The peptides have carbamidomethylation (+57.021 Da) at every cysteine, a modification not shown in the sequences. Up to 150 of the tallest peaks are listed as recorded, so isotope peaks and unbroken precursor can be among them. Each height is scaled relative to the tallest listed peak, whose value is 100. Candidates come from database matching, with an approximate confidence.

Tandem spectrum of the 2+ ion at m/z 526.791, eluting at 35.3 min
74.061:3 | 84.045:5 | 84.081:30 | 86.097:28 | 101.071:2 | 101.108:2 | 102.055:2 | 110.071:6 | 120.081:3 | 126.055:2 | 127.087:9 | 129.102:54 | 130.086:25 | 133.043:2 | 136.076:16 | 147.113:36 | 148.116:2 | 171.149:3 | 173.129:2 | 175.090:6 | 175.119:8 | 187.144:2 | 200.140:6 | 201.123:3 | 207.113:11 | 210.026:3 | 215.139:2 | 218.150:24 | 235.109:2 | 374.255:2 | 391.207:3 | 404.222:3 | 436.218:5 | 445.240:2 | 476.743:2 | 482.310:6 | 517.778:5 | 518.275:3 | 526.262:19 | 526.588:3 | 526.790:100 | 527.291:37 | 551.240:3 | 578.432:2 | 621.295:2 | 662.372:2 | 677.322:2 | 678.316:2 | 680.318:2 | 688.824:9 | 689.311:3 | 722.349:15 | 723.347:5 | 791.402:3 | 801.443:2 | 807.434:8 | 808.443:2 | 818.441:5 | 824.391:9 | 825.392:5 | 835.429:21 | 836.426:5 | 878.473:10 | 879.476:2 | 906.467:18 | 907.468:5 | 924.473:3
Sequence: AYRTETLAK - very high
Modified residues: none
Explained intensity: 78%
Bonds covered: 6 of 8
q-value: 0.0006
Neutral mass: 1051.567 Da
Fragment assignments:
* 147.113 = y1
* 218.150 = y2
* 662.372 = y6
* 235.109 = b2
* 391.207 = b3
* 621.295 = b5
* 722.349 = b6
* 835.429 = b7
* 906.467 = b8
* 129.102 = y1-18
* 130.086 = y1-17
* 200.140 = y2-18
* 201.123 = y2-17
* 801.443 = y7-17
* 207.113 = a2
* 807.434 = a7
* 878.473 = a8
* 526.790 = prec^2
* 187.144 = internal TL-28
* 215.139 = internal TL
* 74.061 = imm. T
* 84.045 = imm. E-18
* 84.081 = imm. K-17
* 86.097 = imm. L/I
* 101.108 = imm. K
* 102.055 = imm. E
* 136.076 = imm. Y
* 148.116 = y1 M+1
* 527.291 = prec^2 M+1
* 723.347 = b6 M+1
* 808.443 = a7 M+1
* 836.426 = b7 M+1
* 879.476 = a8 M+1
* 907.468 = b8 M+1

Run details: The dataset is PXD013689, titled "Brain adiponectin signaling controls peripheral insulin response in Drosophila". The sample analysed here came from Drosophila melanogaster. Experimental condition: material: whole larvae lysate; extract: anti-Myc immunoprecipitation. Proteins were proteolysed with trypsin. The mass spectrometer used for acquisition was Q Exactive.